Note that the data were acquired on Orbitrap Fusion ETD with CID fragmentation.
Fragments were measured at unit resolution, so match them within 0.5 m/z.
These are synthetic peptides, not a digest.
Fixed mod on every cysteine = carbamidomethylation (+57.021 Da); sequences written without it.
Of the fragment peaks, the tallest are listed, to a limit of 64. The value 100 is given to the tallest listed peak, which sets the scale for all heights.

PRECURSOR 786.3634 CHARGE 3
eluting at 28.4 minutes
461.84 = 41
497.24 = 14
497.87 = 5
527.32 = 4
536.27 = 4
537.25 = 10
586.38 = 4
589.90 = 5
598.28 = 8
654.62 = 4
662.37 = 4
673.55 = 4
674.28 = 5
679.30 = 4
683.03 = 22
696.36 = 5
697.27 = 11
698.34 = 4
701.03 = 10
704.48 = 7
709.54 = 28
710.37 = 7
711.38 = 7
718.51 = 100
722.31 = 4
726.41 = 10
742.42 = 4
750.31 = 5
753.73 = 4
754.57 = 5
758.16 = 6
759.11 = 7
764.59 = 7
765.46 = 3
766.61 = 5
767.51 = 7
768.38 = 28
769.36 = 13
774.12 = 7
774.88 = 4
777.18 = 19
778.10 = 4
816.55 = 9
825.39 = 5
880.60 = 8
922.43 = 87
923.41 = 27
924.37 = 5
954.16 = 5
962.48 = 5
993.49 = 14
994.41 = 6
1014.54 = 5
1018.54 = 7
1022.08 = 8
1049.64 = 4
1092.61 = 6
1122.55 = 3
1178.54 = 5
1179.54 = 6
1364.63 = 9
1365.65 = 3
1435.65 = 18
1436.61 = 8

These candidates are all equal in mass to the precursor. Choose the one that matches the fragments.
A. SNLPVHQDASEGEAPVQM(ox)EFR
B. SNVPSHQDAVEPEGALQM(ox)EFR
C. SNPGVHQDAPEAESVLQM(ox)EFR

(A)
A count of matched b and y ions gives 25 for A, 8 for B and 7 for C.

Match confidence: almost certain
Peak annotations:
ion	m/z
y4+	598.28
y5+	726.41
y6+	825.39
y7+	922.43
y7++	461.84
y8+	993.49
y8++	497.24
y9+	1122.55
y10+	1179.54
y18++	1022.08
b9+	962.48
b10+	1049.64
b11+	1178.54
b11++	589.90
b13+	1364.63
b13++	683.03
b14+	1435.65
b14++	718.51
b16++	816.55
b17++	880.60
b18++	954.16
b19++	1018.54
b14-H2O++	709.54
y7+ isotope	923.41
y8+ isotope	994.41
b13+ isotope	1365.65
b14+ isotope	1436.61